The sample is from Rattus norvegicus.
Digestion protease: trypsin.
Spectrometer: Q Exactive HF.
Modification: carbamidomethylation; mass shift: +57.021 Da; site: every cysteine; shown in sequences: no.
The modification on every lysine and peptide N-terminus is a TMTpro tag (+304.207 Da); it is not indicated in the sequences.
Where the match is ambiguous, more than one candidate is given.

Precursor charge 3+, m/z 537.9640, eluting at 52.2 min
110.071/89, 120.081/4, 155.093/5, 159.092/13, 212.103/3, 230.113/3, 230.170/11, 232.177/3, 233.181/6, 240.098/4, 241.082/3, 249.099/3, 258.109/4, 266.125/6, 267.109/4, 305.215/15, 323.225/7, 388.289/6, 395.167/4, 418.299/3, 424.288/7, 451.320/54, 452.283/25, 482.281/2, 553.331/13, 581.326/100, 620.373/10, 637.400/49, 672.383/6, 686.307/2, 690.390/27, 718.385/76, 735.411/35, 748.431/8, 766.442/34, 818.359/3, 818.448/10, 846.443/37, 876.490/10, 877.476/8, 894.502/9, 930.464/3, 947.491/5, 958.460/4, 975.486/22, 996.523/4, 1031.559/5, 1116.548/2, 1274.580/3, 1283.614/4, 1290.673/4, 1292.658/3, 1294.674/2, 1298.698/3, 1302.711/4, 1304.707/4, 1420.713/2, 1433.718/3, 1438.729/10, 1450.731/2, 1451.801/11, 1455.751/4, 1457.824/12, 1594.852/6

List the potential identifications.
FEHQEWK (99%)

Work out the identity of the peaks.
b(2) (581.326); Imm-H (110.071); b(3) (718.385); y(1) (451.320); y(2) (637.400); b(4) (846.443); y(3) (766.442); a(3) (690.390); b(1) (452.283); b(5) (975.486); whole tag (305.215); Imm-W (159.092); a(2) (553.331); a(4) (818.448); y(4)-H2O (876.490); y(2)-NH3 (620.373); y(4) (894.502); y(4)-NH3 (877.476); y(3)-H2O (748.431); a(1) (424.288); internal HQ (266.125); a(5) (947.491); y(5) (1031.559); b(5)-NH3 (958.460); internal QE-H2O (240.098); internal QE (258.109); internal EHQ (395.167); internal EH (267.109); Imm-F (120.081); internal QE-CO (230.113); internal EH-H2O (249.099)

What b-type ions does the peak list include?
b1, b2, b3, b4 and b5.

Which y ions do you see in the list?
y1, y2, y3, y4 and y5.